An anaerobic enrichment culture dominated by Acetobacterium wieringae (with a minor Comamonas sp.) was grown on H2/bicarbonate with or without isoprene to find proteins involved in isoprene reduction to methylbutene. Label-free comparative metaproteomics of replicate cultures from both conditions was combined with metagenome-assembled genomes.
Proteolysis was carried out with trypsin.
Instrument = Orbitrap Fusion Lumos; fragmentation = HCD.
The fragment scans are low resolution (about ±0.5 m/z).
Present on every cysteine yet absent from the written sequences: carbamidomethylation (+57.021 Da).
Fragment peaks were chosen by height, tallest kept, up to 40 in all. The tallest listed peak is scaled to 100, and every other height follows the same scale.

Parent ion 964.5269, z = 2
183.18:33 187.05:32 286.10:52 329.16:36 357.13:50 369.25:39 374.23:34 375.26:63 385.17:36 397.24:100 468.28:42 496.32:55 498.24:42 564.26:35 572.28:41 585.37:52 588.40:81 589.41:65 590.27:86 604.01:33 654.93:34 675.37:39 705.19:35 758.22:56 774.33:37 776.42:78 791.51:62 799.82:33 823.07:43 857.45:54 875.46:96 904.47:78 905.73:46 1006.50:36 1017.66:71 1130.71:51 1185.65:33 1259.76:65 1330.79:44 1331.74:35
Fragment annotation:
* 375.26 = y3 +ISR
* 589.41 = y5 +TL
* 791.51 = y7 +SD
* 904.47 = y8 +L
* 1017.66 = y9 +I
* 1130.71 = y10 +I
* 1259.76 = y11 +E
* 1330.79 = y12 +A
* 1331.74 = y12 iso1
Candidate: IAGNNQAEIILSDTLISR
Conf.: highly likely
PTMs: none
Elemental formula: C82H142N24O29
Mass error: +0.9 ppm
Bonds covered: 8 of 17